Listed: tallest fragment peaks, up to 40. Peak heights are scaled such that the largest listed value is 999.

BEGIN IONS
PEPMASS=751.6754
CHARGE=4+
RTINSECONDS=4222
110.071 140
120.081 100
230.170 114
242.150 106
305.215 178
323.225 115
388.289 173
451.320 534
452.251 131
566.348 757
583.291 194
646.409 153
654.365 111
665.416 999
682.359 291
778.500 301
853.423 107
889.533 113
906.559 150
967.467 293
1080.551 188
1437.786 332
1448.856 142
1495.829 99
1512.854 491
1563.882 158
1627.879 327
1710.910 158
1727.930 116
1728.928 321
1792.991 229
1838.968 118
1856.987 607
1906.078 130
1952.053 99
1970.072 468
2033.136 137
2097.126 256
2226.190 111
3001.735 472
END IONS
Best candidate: [TMTpro]-M[Oxidation]MVGNNLK[TMTpro]DTQLQQIVDK[TMTpro] (more likely than not, 65%); alternatively [TMTpro]-MM[Oxidation]VGNNLK[TMTpro]DTQLQQIVDK[TMTpro] (less likely, 35%)
From protein: Calcineurin subunit B type 1 (Ppp3r1, P63100) | Location: 118-135 | Protein's organism: Rattus norvegicus
Assignments, assuming the first:
* 451.320 = y1+
* 566.348 = y2+
* 665.416 = y3+
* 778.500 = y4+
* 906.559 = y5+
* 452.251 = b1+
* 583.291 = b2+
* 682.359 = b3+
* 853.423 = b5+
* 967.467 = b6+
* 1080.551 = b7+
* 1512.854 = b8+
* 1627.879 = b9+
* 1728.928 = b10+
* 1856.987 = b11+
* 1970.072 = b12+
* 2226.190 = b14+
* 889.533 = y5-NH3+
* 1448.856 = b8-CH4SO+
* 1495.829 = b8-NH3+
* 1563.882 = b9-CH4SO+
* 1710.910 = b10-H2O+
* 1792.991 = b11-CH4SO+
* 1838.968 = b11-H2O+
* 1906.078 = b12-CH4SO+
* 1952.053 = b12-H2O+
* 654.365 = a3+
* 242.150 = QL internal
* 305.215 = cleaved tag

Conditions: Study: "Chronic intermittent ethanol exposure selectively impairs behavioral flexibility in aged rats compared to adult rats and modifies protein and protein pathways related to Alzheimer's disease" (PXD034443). The sample is from Rattus norvegicus. Sample details: material: hippocampus; time: aged (70 weeks old at start); tmt mix: ethanol gavage and water gavage rats; fraction: 9. Proteins were subjected to digestion with trypsin. Acquisition was done on Q Exactive HF.